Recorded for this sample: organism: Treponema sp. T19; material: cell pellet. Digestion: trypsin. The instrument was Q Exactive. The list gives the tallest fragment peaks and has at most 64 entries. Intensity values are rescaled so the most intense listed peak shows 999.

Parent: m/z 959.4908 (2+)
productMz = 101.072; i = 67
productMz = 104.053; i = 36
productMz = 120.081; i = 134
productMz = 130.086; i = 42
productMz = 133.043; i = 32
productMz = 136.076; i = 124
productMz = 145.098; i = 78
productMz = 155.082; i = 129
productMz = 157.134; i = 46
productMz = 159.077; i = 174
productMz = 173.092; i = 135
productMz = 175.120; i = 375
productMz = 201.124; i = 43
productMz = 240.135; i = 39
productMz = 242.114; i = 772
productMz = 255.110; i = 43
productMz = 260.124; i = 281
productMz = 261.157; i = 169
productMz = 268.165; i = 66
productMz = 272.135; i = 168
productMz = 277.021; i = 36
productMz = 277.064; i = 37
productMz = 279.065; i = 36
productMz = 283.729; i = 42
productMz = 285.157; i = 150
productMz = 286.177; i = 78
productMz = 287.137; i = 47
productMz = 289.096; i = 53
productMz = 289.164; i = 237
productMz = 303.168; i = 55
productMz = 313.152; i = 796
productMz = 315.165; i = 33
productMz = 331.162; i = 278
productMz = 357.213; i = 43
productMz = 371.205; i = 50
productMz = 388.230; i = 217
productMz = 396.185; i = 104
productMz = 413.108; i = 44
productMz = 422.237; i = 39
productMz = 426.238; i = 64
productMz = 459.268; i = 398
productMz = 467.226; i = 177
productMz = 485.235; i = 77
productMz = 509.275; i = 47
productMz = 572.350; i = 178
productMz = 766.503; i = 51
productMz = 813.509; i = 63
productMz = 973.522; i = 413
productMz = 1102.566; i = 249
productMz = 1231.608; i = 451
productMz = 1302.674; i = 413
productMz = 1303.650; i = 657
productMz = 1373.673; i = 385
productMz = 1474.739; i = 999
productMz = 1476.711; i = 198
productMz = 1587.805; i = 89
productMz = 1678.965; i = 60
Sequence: SATAITAAEEC[+57.0215]QLLAVNR
Estimated confidence: 0.99
Alternatives: none
PTMs: carbamidomethylation on C11 | Mass error: +2.3 ppm | Share of listed intensity explained: 73% | Backbone bonds with an ion: 14 of 17 | From protein: Cyclic nucleotide-binding domain-containing protein (HMPREF9195_01483, A0AA87TEU2) | Residues the ladder does not order: S1-A2, Q12-L13
Identified fragments: 101.07: immonium Q | 133.04: immonium C(cam) | 145.10: int AT-CO | 155.08: int AT-H2O | 159.08: b2 | 173.09: int AT | 175.12: y1 | 242.11: b3-H2O | 260.12: b3 | 268.17: int TAI-H2O | 272.14: y2-NH3 | 285.16: int AVN | 286.18: int TAI | 289.10: int C[+57.0215]Q | 289.16: y2 | 303.17: a4 | 313.15: b4-H2O | 331.16: b4 | 357.21: int ATAI | 371.21: y3-NH3 | 388.23: y3 | 426.24: b5-H2O | 459.27: y4 | 572.35: y5 | 813.51: y7 | 973.52: y8 | 1102.57: y9 | 1231.61: y10 | 1373.67: y12 | 1474.74: y13 | 1587.81: y14